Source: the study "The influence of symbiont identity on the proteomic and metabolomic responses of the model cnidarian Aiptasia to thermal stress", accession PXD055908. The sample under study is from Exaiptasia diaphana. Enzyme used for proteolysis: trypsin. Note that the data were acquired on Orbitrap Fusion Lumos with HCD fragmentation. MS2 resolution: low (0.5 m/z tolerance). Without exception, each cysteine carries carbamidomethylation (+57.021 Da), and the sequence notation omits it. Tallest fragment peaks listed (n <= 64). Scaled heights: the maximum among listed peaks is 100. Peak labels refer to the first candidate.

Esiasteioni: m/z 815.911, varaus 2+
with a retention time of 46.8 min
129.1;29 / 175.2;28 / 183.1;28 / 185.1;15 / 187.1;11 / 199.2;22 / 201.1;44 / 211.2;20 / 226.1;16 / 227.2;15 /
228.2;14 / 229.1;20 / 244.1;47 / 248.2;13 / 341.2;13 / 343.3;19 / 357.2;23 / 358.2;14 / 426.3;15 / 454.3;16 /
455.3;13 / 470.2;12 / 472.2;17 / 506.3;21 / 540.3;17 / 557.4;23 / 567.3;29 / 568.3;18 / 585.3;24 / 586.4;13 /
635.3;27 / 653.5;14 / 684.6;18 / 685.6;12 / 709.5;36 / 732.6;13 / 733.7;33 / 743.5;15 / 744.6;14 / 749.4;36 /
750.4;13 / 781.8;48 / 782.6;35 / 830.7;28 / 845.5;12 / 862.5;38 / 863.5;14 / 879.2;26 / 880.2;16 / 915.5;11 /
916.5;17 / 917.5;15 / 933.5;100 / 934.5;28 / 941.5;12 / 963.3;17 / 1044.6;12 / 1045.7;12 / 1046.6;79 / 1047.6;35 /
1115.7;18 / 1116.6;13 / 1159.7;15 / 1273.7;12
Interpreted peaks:
* 248.2 = y2 +TK
* 506.3 = y4 +EE
* 635.3 = y5 +E
* 749.4 = y6 +N
* 862.5 = y7 +L
* 933.5 = y8 +A
* 1046.6 = y9 +I
* 1159.7 = y10 +L
* 1273.7 = y11 +N
* 229.1 = b2 +EV
* 358.2 = b3 +E
* 472.2 = b4 +N
* 585.3 = b5 +L
* 129.1 = y1-H2O
* 915.5 = y8-H2O
* 916.5 = y8-NH3
* 211.2 = b2-H2O
* 454.3 = b4-H2O
* 567.3 = b5-H2O
* 201.1 = a2
* 557.4 = a5
* 586.4 = b5 iso1
* 750.4 = y6 iso1
* 863.5 = y7 iso1
* 934.5 = y8 iso1
* 1047.6 = y9 iso1
Proposed sequence: EVENLIALNEEETK
Posterior probability: 99%
Molecular formula: C69H115N17O28; Calculated monoisotopic mass: 1629.8097 Da; Intensity explained: 49%; Cleavages seen: 10 of 13; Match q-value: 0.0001; From protein: Proteasome subunit alpha type (A0A913XF00); Residues: 232-245; Protein's organism: Exaiptasia diaphana